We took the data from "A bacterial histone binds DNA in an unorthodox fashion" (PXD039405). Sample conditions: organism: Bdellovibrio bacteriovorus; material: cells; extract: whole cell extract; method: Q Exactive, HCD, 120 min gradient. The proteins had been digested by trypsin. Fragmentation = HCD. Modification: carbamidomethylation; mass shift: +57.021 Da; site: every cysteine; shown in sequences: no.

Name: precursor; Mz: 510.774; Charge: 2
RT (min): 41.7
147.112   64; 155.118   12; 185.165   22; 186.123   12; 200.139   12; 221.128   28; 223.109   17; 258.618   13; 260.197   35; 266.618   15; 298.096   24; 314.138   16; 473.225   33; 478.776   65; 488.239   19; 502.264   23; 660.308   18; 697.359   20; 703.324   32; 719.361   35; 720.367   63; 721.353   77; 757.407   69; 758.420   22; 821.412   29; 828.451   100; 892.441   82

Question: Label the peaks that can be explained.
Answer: y1 147.11 | y2 260.20 | y7 821.41 | y8 892.44 | b2 200.14 | y7-CH4SO 757.41 | precursor-CH4SO++ 478.78

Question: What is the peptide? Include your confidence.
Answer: KAGIDM[+15.9949]ELK - 98%

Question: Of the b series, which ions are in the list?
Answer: b2.

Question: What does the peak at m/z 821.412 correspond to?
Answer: m/z 821.412 is assigned as y7, that is, the last 7 residues (GIDMELK), charge 1+.

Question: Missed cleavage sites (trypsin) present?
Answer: Missed sites: 1, after K1.

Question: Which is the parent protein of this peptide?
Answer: Peptide ABC transporter substrate-binding protein (AZI85_11030, A0A150WCA6, Bdellovibrio bacteriovorus), residues 405 to 413; the same sequence is also encoded elsewhere (other genes: 3).